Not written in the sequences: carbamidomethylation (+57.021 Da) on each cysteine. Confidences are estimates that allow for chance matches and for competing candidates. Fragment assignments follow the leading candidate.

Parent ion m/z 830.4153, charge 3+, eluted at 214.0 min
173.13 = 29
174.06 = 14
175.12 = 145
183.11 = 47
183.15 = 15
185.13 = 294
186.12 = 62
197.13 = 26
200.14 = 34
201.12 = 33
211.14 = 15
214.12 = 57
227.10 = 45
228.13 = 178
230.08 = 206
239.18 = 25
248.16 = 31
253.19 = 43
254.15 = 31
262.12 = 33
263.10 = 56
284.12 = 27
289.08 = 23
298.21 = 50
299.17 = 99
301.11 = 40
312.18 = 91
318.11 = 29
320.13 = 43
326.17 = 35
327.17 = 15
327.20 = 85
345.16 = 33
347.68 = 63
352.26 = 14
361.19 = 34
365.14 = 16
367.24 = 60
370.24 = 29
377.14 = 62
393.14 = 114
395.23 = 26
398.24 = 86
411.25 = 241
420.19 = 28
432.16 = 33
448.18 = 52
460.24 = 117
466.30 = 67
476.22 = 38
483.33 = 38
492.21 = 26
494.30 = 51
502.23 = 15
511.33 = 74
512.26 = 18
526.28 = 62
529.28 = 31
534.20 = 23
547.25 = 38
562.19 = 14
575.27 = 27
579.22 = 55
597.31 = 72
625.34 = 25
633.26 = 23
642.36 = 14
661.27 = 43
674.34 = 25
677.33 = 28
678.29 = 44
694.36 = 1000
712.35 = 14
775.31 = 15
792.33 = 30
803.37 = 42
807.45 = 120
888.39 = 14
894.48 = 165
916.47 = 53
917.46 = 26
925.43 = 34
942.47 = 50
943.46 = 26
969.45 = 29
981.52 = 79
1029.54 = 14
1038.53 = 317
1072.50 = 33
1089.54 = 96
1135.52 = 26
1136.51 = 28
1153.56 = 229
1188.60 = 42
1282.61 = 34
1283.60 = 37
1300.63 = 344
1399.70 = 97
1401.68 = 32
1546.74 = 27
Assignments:
mz,ion
175.12,y1
312.18,y2
411.25,y3
526.28,y4
597.31,y5
694.36,y6
347.68,y6²⁺
807.45,y7
894.48,y8
981.52,y9
1038.53,y10
1153.56,y11
1300.63,y12
1399.70,y13
185.13,b2
298.21,b3
511.33,b5
642.36,b6
942.47,b9
1089.54,b10
1188.60,b11
677.33,y6-NH3
1282.61,y12-H2O
1283.60,y12-NH3
395.23,b4-NH3
494.30,b5-NH3
625.34,b6-NH3
483.33,a5
173.13,int(SL-CO)
183.11,int(SL-H2O)
183.15,int(LP-CO)
186.12,int(NV-CO)
200.14,int(LN-CO)
201.12,int(SL)
211.14,int(LP)
214.12,int(NV)
228.13,int(LN)
230.08,int(DN)
262.12,int(NF)
263.10,int(FD)
284.12,int(PAD)
299.17,int(ALN)
301.11,int(ADN)
318.11,int(MAD)
320.13,int(FDG)
327.20,int(LNV)
345.16,int(NVM)
361.19,int(NFV)
377.14,int(DNF)
398.24,int(ALNV)
432.16,int(MADN)
448.18,int(ADNF)
476.22,int(DNFV)
What it could be: {"LALNVMADNFVFDGSSLPADVHR via the M+1 peak": 0.90}
Modified residues: none
Chemical formula: C110H170N30O34S
Monoisotopic mass: 2487.2216 Da
Protein's organism: Homo sapiens
Measured neutral mass: 2488.224 Da (M+1 peak)
Residues the ladder does not order: L1-A2, N4-V5, A7-N9

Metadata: Source species: Homo sapiens. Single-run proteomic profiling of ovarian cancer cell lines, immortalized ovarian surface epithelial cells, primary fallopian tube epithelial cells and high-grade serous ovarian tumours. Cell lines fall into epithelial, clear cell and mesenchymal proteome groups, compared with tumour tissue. Sample details: material: cell line; strain: COV318. Digestion enzyme: trypsin. The fragmentation method was HCD.